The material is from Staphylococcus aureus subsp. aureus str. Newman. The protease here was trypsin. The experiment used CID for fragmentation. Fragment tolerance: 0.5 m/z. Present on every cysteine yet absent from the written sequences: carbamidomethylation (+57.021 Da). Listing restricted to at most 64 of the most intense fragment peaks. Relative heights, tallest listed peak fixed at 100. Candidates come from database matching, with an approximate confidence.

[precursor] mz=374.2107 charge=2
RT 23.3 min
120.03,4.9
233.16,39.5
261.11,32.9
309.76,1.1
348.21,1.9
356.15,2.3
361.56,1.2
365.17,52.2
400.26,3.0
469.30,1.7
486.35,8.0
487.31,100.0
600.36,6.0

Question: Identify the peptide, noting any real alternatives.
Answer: FLSGSTK[Label:13C(6)15N(2)]
Confidence in the match: 0.98

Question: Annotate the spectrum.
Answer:
400.26  y4
487.31  y5
600.36  y6
261.11  b2
348.21  b3
469.30  y5-H2O
233.16  a2
365.17  p-H2O²⁺

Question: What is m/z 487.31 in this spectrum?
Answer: m/z: 487.31 | Ion: y5 | Description: the last 5 residues (SGSTK), charge 1+

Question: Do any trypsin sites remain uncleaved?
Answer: The peptide contains none.

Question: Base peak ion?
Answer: Peak at m/z 487.31, assigned y5: the last 5 residues (SGSTK), charge 1+.

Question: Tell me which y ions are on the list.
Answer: y4, y5 and y6.